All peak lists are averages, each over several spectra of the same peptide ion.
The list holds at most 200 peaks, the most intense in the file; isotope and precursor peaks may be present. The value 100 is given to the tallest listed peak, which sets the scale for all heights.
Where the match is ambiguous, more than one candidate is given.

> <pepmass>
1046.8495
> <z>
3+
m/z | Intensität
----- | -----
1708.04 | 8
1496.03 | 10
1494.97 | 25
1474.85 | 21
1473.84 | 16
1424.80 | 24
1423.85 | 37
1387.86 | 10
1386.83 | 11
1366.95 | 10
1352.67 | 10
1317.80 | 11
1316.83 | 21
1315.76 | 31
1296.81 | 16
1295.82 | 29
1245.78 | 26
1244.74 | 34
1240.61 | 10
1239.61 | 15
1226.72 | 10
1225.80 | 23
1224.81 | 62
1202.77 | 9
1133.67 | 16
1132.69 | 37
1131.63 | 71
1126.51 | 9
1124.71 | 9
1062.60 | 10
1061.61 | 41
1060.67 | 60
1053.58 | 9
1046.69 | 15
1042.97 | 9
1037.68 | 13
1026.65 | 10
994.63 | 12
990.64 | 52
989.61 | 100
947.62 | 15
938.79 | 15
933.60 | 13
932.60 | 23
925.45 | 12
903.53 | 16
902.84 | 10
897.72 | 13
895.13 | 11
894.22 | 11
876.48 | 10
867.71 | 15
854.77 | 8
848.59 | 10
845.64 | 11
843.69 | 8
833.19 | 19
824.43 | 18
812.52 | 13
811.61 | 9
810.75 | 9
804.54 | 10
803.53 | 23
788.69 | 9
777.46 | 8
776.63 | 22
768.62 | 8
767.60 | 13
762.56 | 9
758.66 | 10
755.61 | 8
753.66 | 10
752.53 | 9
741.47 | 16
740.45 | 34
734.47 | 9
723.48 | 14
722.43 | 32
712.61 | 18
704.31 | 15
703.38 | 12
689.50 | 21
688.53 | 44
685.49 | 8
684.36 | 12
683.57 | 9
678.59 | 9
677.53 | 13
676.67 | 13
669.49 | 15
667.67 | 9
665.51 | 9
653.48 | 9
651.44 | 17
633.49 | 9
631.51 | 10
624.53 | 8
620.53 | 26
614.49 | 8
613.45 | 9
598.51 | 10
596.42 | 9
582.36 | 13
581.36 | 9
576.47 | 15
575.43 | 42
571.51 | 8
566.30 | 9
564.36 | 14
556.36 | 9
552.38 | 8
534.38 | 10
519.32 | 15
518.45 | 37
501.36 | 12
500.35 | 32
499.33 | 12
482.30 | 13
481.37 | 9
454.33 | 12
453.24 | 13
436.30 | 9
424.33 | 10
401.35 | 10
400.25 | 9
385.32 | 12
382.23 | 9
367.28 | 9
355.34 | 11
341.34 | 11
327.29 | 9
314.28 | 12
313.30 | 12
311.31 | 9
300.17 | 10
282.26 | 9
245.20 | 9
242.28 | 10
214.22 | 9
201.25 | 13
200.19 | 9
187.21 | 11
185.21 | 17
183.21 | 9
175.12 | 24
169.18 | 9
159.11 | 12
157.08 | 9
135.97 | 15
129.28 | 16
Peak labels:
y1 +R	175.12
y4 +PFV	518.45
y5 +G	575.43
y6 +L	688.53
y7 +D	803.53
y8 +E	932.60
y9 +G	989.61
y10 +A	1060.67
y11 +A	1131.63
y12 +I	1244.74
y13 +A	1315.76
y14 +A	1386.83
y15 +S	1473.84
y18++ +AQ(+0.98)L	894.22
b4++	169.18
b5 +S	424.33
b7 +SA	582.36
b8 +S	669.49
b9 +A	740.45
b12 +PSE	1053.58
b14 +AD	1239.61
b14++	620.53
b15 +L	1352.67
b16 +A	1423.85
b16++	712.61
y4-H2O	500.35
b7-H2O	564.36
b9-H2O	722.43
y4 M+1	519.32
y5 M+1	576.47
y6 M+1	689.50
b9-H2O M+1	723.48
b9 M+1	741.47
y7 M+1	804.54
y8 M+1	933.60
y9 M+1	990.64
y10 M+1	1061.61
y11 M+1	1132.69
b14 M+1	1240.61
y12 M+1	1245.78
y13 M+1	1316.83
y14 M+1	1387.86
b16 M+1	1424.80
Proposed sequence: AGHASSASAPSEADLAQ(+0.98)LSAAIAAGEDLGPFVR - very high
Calculated monoisotopic mass: 3137.5265 Da
Order taken from the database: A1-A4, S6-A7, P10-E12, A13-D14, Q17-L18, P30-V32

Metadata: Organism(s): Zea mays. The experiment used HCD for fragmentation. Low-resolution MS/MS; allow 0.5 m/z on fragment masses.